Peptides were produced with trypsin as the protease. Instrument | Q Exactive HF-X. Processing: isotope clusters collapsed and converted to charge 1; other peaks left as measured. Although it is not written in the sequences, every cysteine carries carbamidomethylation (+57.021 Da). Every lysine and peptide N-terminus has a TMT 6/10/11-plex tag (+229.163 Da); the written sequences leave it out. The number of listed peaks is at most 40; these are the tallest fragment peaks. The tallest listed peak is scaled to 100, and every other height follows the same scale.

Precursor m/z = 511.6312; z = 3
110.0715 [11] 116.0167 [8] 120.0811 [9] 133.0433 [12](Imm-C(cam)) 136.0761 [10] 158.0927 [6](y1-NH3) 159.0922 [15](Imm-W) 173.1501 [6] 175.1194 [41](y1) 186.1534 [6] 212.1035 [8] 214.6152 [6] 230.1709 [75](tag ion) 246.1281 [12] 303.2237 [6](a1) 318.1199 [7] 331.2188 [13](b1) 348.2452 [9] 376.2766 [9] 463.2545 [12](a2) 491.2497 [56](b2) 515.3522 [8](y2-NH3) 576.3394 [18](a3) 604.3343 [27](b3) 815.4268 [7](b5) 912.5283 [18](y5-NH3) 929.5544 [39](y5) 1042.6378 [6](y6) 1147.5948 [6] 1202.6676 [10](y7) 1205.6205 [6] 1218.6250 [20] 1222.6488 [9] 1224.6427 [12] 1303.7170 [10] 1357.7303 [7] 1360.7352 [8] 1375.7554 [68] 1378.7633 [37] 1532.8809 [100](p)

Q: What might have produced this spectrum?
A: TCIPNWKR
Chance of being right: 0.99
Also possible: n/a

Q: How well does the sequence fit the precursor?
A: The mass error is +1.2 ppm, as the calculated m/z is 511.6306.

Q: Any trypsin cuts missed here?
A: Yes, 1; the enzyme did not cut after K7.